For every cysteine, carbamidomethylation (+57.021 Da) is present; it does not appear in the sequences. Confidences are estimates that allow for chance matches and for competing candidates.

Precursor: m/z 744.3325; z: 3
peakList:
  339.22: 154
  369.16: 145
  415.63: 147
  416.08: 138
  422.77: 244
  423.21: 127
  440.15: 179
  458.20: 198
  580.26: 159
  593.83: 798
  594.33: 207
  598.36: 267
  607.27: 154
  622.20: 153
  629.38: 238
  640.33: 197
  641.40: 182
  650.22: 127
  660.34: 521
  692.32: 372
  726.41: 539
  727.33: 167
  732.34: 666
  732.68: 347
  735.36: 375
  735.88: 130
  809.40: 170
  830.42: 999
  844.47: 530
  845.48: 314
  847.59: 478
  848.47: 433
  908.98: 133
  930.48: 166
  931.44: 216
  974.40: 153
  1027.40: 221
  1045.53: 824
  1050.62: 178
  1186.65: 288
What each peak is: 830.42: y8, 415.63: y8(2+), 931.44: y9 +T, 1186.65: y12 +PAS, 593.83: y12(2+), 629.38: y13(2+) +A, 458.20: b5, 974.40: b11, 1045.53: b12 +A, 607.27: b14(2+) +PA, 369.16: b4-H2O, 440.15: b5-H2O, 598.36: b14-H2O(2+), 692.32: b16-H2O(2+)
First choice: EAEGATASGEAAPASTPADEAEAK, uncertain
Observed mass: 2229.976 Da

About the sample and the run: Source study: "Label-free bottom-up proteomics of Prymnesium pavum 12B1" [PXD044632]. Taxon: Prymnesium parvum. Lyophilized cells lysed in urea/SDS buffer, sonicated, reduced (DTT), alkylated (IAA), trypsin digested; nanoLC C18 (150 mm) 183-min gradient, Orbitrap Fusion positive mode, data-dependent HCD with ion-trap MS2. Recorded for this sample: strain: 12B1; material: lyophilized cell pellet; extract: tryptic peptides (urea/SDS lysate). Digestion protease: trypsin. Acquisition: CID on Orbitrap Fusion. Low-resolution MS/MS; allow 0.5 m/z on fragment masses.